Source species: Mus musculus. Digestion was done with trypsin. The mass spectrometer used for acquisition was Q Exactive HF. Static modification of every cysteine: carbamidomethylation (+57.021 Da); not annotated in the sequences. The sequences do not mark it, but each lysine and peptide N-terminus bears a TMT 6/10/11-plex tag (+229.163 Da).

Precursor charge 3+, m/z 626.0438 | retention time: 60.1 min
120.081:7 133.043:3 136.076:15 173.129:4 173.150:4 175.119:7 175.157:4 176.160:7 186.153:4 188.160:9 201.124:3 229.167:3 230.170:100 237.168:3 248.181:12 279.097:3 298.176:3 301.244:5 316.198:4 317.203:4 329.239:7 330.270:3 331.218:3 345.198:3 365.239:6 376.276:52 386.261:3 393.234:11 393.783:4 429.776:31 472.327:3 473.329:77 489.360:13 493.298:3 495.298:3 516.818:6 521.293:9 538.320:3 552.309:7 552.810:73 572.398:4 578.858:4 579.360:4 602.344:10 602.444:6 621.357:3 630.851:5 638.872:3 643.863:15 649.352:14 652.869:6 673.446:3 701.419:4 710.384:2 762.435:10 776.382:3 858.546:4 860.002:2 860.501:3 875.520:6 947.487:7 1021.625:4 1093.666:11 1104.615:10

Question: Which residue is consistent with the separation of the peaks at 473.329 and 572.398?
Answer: The interval measures 99.069 and matches valine (V), residue mass 99.068.

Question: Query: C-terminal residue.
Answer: K, lysine.

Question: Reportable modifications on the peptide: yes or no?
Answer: None.

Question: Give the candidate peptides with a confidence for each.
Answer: VKGDMDVTVPK
ID confidence: secure

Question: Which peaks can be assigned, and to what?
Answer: [(376.276, "y1"), (473.329, "y2"), (237.168, "y2++"), (572.398, "y3"), (673.446, "y4"), (329.239, "b1"), (858.546, "b4"), (429.776, "b4++"), (495.298, "b5++"), (1104.615, "b6"), (552.810, "b6++"), (602.344, "b7++"), (652.869, "b8++"), (643.863, "b8-H2O++"), (301.244, "a1"), (173.129, "internal-VT-CO"), (201.124, "internal-VT"), (298.176, "internal-TVP"), (230.170, "tag ion")]